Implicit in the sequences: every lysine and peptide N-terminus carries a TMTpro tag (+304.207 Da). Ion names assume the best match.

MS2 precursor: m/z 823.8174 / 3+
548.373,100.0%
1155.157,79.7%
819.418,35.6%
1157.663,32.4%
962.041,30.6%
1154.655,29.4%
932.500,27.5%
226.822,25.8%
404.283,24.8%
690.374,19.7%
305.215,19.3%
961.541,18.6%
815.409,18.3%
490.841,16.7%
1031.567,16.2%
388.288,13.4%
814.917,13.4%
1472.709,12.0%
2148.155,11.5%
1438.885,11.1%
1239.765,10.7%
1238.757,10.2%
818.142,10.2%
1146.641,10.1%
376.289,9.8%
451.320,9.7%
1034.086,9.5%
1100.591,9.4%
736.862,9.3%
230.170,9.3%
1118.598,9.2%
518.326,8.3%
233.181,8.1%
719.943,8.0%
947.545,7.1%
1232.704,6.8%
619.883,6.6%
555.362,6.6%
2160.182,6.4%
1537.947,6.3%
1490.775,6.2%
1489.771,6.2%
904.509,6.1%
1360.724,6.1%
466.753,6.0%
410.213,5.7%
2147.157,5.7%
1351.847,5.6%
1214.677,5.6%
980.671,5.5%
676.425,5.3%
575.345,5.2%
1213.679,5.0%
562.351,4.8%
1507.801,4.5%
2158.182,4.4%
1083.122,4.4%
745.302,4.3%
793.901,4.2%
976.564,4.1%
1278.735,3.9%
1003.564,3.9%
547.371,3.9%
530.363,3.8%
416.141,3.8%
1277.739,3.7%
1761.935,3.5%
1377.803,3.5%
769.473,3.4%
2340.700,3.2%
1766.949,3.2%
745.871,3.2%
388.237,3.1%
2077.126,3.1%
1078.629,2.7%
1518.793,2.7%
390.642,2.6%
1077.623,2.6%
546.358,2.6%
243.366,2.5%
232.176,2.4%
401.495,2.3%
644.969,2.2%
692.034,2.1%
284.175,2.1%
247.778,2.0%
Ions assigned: {"451.320": "y1 +K", "548.373": "y2 +P", "980.671": "y3 +K", "490.841": "y3 2+", "555.362": "y4 2+ +E", "1238.757": "y5 +E", "619.883": "y5 2+", "1351.847": "y6 +I", "676.425": "y6 2+", "1438.885": "y7 +S", "719.943": "y7 2+", "1537.947": "y8 +V", "769.473": "y8 2+", "976.564": "y12 2+", "404.283": "b1 +V", "518.326": "b2 +N", "575.345": "b3 +G", "690.374": "b4 +D", "819.418": "b5 +E", "932.500": "b6 +I", "1031.567": "b7 +V", "1118.598": "b8 +S", "1360.724": "b10 +IE", "1489.771": "b11 +E", "961.541": "b12 2+ +K", "530.363": "y2-H2O", "546.358": "y4-H2O 2+", "1100.591": "b8-H2O", "1213.679": "b9-H2O", "376.289": "a1", "904.509": "a6", "818.142": "precursor-NH3 3+", "416.141": "int(NGDE)", "562.351": "int(EK)", "305.215": "tag ion", "962.041": "b12 2+ M+1", "1214.677": "b9-H2O M+1", "1239.765": "y5 M+1", "1490.775": "b11 M+1"}
Ranking:
1. VNGDEIVSIEEKPK - 99%
Monoisotopic mass: 2468.4308 Da | Backbone bonds with an ion: 13 of 13 | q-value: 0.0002 | Source protein: Mannose-1-phosphate guanyltransferase (Bd1685, Q6MME9) | Neutral mass: 2468.430 Da | Order not shown by the fragments: none

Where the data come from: Organism: Bdellovibrio bacteriovorus HD100. Conditions of this sample: strain: HD100 and K-12 MG1655; material: cell pellet; genotype: wild type; medium: Ca/HEPES buffer. Proteolysis was carried out with trypsin. Spectra from Orbitrap Fusion Lumos.